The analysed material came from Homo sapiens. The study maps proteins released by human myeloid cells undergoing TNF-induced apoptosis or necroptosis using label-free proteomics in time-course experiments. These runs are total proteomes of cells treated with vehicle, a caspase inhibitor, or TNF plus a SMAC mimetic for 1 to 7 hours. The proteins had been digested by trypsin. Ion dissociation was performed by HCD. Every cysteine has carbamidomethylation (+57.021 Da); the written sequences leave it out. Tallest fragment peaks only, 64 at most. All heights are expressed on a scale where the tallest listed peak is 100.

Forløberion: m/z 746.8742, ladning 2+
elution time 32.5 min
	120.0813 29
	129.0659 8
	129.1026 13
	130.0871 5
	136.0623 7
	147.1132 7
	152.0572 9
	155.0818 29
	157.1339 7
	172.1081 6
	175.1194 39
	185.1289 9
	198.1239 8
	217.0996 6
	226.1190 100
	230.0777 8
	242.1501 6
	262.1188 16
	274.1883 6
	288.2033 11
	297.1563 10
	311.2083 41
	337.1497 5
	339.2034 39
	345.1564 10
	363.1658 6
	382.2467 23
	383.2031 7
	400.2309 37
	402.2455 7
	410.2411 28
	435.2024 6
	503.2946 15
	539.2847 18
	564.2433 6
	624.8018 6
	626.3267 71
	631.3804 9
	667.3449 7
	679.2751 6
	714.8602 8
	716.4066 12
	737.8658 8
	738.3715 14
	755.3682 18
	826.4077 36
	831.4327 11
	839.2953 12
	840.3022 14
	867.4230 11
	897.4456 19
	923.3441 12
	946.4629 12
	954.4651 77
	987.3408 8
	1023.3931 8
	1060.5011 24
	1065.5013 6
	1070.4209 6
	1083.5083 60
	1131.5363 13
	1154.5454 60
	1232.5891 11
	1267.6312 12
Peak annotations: y1 +R 175.1194; y3 +PQ 400.2309; y5 +PE 626.3267; y6 +E 755.3682; y7 +A 826.4077; y8 +A 897.4456; y9 +G 954.4651; y10 +E 1083.5083; y11 +A 1154.5454; y12 +L 1267.6312; b2 +PG 155.0818; b3 +A 226.1190; b4 +L 339.2034; b5 +A 410.2411; b6 +E 539.2847; b8 +GA 667.3449; b10 +AE 867.4230; y3-NH3 383.2031; y10-H2O 1065.5013; b11-H2O 946.4629; a3 198.1239; a4 311.2083; a5 382.2467; prec-H2O++ 737.8658; GA internal 129.0659; AL-CO internal 157.1339; AL internal 185.1289; GAL internal 242.1501; prec-H2O++ 13C 738.3715
Plausible peptides:
1) PGALAEGAAEPEPQR 0.99
PTMs: none
Formula: C63H101N19O23
Precursor mass error: +1.4 ppm
Bond coverage: 11 of 14
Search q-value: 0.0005
Source protein: Telomeric repeat-binding factor 2-interacting protein 1 (TERF2IP, Q9NYB0)
Neutral mass: 1491.734 Da
Stretches of unproven order: P1-G2, P11-E12, P13-Q14